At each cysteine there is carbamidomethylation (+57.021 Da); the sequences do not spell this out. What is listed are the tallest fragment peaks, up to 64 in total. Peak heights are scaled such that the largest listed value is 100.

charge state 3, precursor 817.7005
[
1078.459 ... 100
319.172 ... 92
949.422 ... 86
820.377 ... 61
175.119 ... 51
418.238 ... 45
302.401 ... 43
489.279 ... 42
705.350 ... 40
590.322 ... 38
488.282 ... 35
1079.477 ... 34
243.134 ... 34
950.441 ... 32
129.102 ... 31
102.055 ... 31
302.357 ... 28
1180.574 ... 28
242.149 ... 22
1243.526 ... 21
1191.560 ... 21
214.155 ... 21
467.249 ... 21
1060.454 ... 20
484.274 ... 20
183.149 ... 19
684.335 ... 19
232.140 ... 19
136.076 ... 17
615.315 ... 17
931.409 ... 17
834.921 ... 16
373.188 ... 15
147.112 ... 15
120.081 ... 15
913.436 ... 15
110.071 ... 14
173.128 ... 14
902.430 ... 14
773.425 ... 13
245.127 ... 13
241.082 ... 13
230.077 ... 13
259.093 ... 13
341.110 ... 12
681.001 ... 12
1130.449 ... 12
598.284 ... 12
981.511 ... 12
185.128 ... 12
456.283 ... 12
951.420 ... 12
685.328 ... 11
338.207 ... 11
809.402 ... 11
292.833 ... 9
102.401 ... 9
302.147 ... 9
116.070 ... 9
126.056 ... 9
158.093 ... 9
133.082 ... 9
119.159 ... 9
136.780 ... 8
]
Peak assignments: imm. E (102.055), y1-NH3 (158.093), y1 (175.119), a2 (214.155), DN internal (230.077), y2 (232.140), EE-H2O internal (241.082), b2 (242.149), LE internal (243.134), EE internal (259.093), y3-NH3 (302.147), y3 (319.172), b3-NH3 (338.207), y4 (418.238), a4 (456.283), b4-NH3 (467.249), b4 (484.274), y5 (489.279), y6 (590.322), b5-NH3 (598.284), b5 (615.315), b6-H2O (684.335), b6-NH3 (685.328), y7 (705.350), y8 (820.377), b8 (902.430), y9-H2O (931.409), y9 (949.422), y9 13C (950.441), y10-H2O (1060.454), y10 (1078.459), y10 13C (1079.477), y11 (1191.560), b11-NH3 (1243.526)
Candidates, best first:
  QILEMSAEEDNLEEDDTAVSGR (confidence 0.99)
Mods: none; Molecular formula: C98H159N27O44S; Error: +1.7 ppm; Explained intensity: 68%; Bonds covered: 15 of 21; Observed mass: 2450.080 Da; Order taken from the database: Q1-I2, L3-E4, S6-E8, E9-N11

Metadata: The study's record names Mus musculus and Rattus norvegicus. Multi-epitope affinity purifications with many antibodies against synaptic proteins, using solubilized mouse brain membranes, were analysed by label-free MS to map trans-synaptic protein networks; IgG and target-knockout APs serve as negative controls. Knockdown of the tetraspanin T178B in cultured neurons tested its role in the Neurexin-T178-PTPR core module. Sample details: material: brain membrane fraction; treatment: none (input membranes); method: Q Exactive HF-X, HCD top25. Enzyme used for proteolysis: trypsin. Acquired with HCD fragmentation.